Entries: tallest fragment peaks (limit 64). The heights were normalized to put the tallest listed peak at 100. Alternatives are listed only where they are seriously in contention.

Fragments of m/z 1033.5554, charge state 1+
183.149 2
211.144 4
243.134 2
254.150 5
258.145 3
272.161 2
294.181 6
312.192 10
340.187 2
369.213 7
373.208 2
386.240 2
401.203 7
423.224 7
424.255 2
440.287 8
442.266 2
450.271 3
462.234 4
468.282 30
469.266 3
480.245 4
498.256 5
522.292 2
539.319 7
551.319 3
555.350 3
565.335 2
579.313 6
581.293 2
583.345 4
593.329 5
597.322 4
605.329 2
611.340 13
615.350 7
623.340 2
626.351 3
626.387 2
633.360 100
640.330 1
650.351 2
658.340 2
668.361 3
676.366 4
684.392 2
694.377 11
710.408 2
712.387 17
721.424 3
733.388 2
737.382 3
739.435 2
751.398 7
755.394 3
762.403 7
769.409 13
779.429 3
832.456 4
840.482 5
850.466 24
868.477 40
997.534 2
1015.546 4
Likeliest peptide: ASIEPLTGVF
Match probability: 0.99
Modifications: none
Theoretical neutral mass: 1032.5492 Da
Error: -1.0 ppm
Intensity explained: 78%
Bonds covered: 7 of 9
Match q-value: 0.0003
Species: Homo sapiens
Precursor neutral mass: 1032.548 Da
Stretches of unproven order: A1-I3
Peak labels:
183.149 2 PL-CO internal
211.144 4 PL internal
243.134 2 IE internal
254.150 5 none
258.145 3 TGV internal
272.161 2 b3
294.181 6 PLT-H2O internal
312.192 10 PLT internal
340.187 2 IEP internal
369.213 7 PLTG internal
373.208 2 a4
386.240 2 none
401.203 7 b4
423.224 7 y4
424.255 2 none
440.287 8 none
442.266 2 none
450.271 3 none
462.234 4 none
468.282 30 PLTGV internal
469.266 3 none
480.245 4 b5-H2O
498.256 5 b5
522.292 2 none
539.319 7 none
551.319 3 none
555.350 3 none
565.335 2 none
579.313 6 none
581.293 2 none
583.345 4 a6
593.329 5 b6-H2O
597.322 4 none
605.329 2 none
611.340 13 b6
615.350 7 y6-H2O
623.340 2 none
626.351 3 none
626.387 2 none
633.360 100 y6
640.330 1 none
650.351 2 none
658.340 2 none
668.361 3 none
676.366 4 none
684.392 2 a7
694.377 11 b7-H2O
710.408 2 none
712.387 17 b7
721.424 3 none
733.388 2 none
737.382 3 none
739.435 2 none
751.398 7 b8-H2O
755.394 3 none
762.403 7 y7
769.409 13 b8
779.429 3 none
832.456 4 none
840.482 5 a9
850.466 24 b9-H2O
868.477 40 b9
997.534 2 none
1015.546 4 precursor-H2O

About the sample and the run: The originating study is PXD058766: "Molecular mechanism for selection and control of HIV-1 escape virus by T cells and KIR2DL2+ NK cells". Organisms in this study: Homo sapiens and Human immunodeficiency virus 1. Enzyme field: none; sample not digested. Acquisition instrument: Q Exactive HF.